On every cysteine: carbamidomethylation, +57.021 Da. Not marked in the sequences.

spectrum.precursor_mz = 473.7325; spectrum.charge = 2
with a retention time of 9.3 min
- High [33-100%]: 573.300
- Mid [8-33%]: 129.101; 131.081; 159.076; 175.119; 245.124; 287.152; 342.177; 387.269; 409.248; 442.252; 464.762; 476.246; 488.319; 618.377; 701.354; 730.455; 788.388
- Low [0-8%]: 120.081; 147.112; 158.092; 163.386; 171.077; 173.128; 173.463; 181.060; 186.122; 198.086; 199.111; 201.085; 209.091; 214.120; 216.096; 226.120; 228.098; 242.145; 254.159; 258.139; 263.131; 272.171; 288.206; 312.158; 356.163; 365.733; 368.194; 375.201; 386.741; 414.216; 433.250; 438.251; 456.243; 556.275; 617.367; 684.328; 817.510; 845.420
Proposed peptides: {"TGSQPTAER": "firm"}
Modified residues: none; Precursor mass error: -1.2 ppm; Explained intensity: 51%; Neutral mass: 945.450 Da; Specificity: one end was not made by the enzyme; Residues the ladder does not order: A7-E8
Peak identities:
131.08	a(2)
158.09	y(1)-NH3
159.08	b(2)
175.12	y(1)
198.09	int. SQ-H2O
201.09	int. AE
216.10	int. SQ
226.12	int. QP
228.10	b(3)-H2O
287.15	y(5)²⁺
342.18	y(6)-H2O²⁺
375.20	y(3)
476.25	y(4)
556.28	y(5)-NH3
573.30	y(5)
684.33	y(6)-NH3
701.35	y(6)
788.39	y(7)
845.42	y(8)

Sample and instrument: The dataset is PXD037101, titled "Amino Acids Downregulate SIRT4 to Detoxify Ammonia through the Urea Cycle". Sample species: Mus musculus. enzyme=trypsin. Mass spectrometer Orbitrap Fusion Lumos, fragmentation HCD.